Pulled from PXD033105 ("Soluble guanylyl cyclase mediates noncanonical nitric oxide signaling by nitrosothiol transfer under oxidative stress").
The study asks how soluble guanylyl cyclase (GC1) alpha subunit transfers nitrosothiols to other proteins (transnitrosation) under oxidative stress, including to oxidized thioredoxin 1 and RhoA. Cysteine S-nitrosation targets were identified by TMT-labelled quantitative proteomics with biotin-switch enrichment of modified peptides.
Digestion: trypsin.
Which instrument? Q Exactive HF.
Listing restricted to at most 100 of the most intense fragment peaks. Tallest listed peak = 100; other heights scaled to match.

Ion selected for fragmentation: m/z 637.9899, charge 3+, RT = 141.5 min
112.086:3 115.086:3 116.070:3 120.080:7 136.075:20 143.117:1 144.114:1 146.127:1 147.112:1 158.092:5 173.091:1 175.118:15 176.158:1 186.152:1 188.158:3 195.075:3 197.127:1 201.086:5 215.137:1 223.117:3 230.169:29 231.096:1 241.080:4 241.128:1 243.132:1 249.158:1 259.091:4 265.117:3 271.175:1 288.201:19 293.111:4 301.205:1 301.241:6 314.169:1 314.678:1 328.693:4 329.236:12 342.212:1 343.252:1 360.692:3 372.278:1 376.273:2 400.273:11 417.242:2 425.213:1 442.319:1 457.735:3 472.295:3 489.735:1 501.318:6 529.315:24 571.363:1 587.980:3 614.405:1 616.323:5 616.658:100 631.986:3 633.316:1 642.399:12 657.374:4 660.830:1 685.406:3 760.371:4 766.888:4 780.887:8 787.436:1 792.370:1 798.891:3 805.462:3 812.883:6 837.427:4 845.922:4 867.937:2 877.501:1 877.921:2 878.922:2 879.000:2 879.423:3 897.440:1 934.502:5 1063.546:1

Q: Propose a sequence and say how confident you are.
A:
  [TMT6plex]-VAELYEEEM[Oxidation]RELR: 99%

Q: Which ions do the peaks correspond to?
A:
175.118  y1 +R
288.201  y2 +L
417.242  y3 +E
360.692  y5++ +M[Oxidation]R
425.213  y6++ +E
489.735  y7++ +E
792.370  y12++
329.236  b1 +[TMT6plex]-V
400.273  b2 +A
529.315  b3 +E
642.399  b4 +L
805.462  b5 +Y
934.502  b6 +E
1063.546  b7 +E
812.883  b11++
158.092  y1-NH3
271.175  y2-NH3
328.693  y5-CH4SO++
457.735  y7-CH4SO++
760.371  y12-CH4SO++
301.241  a1
372.278  a2
501.318  a3
614.405  a4
616.658  precursor-CH4SO+++
631.986  precursor-H2O+++
314.169  internal AEL
112.086  imm(R-NH3)
136.075  imm(Y)
230.169  intact tag

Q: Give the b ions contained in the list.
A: b1, b2, b3, b4, b5, b6, b7 and b11.

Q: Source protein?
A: Desmin (Des, P31001, Mus musculus), residues 150 to 162; it is shared, with other genes numbering 1.